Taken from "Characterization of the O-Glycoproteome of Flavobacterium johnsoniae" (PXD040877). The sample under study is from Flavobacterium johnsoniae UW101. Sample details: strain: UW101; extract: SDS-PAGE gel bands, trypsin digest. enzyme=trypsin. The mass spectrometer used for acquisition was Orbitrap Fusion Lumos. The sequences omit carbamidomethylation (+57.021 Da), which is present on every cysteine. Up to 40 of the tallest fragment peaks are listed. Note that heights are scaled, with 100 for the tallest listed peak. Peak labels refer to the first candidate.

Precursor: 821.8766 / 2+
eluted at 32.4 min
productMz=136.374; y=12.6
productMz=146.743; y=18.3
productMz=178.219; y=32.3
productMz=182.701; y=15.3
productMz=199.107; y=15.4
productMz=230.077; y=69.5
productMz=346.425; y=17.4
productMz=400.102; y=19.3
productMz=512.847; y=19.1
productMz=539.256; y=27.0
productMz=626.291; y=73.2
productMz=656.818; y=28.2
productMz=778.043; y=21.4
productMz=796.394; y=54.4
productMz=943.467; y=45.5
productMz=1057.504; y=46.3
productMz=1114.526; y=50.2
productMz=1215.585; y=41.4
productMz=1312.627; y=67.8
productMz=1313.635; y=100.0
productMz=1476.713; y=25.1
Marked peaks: 539.256: y4 | 626.291: y5 +S | 796.394: y7 +GI | 943.467: y8 +F | 1057.504: y9 +N | 1114.526: y10 +G | 1215.585: y11 +T | 1312.627: y12 +P | 656.818: y12(2+) | 230.077: b2 +DN | 199.107: int(TP) | 1313.635: y12 iso1
Ranked matches:
#1 DNTPTGNFGISYNSR - near certain, 99%
Molecular formula: C69H103N21O26; Calculated monoisotopic mass: 1641.7383 Da; Share of listed intensity explained: 77%; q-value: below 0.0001; Protein's organism: Flavobacterium johnsoniae; Observed mass: 1641.739 Da; Order not fixed by the main ion series: D1-N2, G9-I10, Y12-R15